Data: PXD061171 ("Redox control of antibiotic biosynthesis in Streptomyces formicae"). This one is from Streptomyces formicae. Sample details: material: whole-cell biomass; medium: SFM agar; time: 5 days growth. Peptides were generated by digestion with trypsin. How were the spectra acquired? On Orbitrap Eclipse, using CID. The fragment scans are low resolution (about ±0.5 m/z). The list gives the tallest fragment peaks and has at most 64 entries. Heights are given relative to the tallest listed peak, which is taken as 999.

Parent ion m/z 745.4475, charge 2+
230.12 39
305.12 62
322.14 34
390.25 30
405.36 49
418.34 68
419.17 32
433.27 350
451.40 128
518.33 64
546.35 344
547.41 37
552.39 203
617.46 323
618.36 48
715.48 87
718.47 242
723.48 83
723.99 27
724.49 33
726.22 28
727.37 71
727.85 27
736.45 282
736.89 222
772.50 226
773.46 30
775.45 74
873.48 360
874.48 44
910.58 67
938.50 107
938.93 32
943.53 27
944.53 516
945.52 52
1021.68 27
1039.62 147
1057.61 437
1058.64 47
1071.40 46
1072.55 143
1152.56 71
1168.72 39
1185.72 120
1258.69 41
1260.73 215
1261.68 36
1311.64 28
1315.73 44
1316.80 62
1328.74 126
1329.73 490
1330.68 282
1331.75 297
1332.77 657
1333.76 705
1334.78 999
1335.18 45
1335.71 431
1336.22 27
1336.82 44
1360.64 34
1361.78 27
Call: [+304.2071]-QIATGYTK[+304.2071], 99%
PTMs: a TMTpro tag on the N-terminus and a TMTpro tag on K8; Molecular formula: C55[13C]14H114N12[15N]4O19; Calculated monoisotopic mass: 1488.8797 Da; Mass error: +0.5 ppm; Share of listed intensity explained: 42%; Cleavages seen: 7 of 7; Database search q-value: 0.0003; Protein: Peptidase S8/S53 domain-containing protein (KY5_5080, A0A291QEW0); Species: Streptomyces formicae; Stretches of unproven order: none
Assignments:
230.12 39 n/a
305.12 62 n/a
322.14 34 n/a
390.25 30 n/a
405.36 49 a1+
418.34 68 n/a
419.17 32 n/a
433.27 350 b1+
451.40 128 y1+
518.33 64 a2+
546.35 344 b2+
547.41 37 b2+ 13C
552.39 203 y2+
617.46 323 b3+
618.36 48 b3+ 13C
715.48 87 y3+
718.47 242 b4+
723.48 83 n/a
723.99 27 n/a
724.49 33 n/a
726.22 28 n/a
727.37 71 n/a
727.85 27 n/a
736.45 282 precursor-H2O++
736.89 222 n/a
772.50 226 y4+
773.46 30 y4+ 13C
775.45 74 b5+
873.48 360 y5+
874.48 44 y5+ 13C
910.58 67 a6+
938.50 107 b6+
938.93 32 n/a
943.53 27 n/a
944.53 516 y6+
945.52 52 y6+ 13C
1021.68 27 b7-H2O+
1039.62 147 b7+
1057.61 437 y7+
1058.64 47 y7+ 13C
1071.40 46 n/a
1072.55 143 n/a
1152.56 71 n/a
1168.72 39 n/a
1185.72 120 n/a
1258.69 41 n/a
1260.73 215 n/a
1261.68 36 n/a
1311.64 28 n/a
1315.73 44 n/a
1316.80 62 n/a
1328.74 126 n/a
1329.73 490 n/a
1330.68 282 n/a
1331.75 297 n/a
1332.77 657 n/a
1333.76 705 n/a
1334.78 999 n/a
1335.18 45 n/a
1335.71 431 n/a
1336.22 27 n/a
1336.82 44 n/a
1360.64 34 n/a
1361.78 27 n/a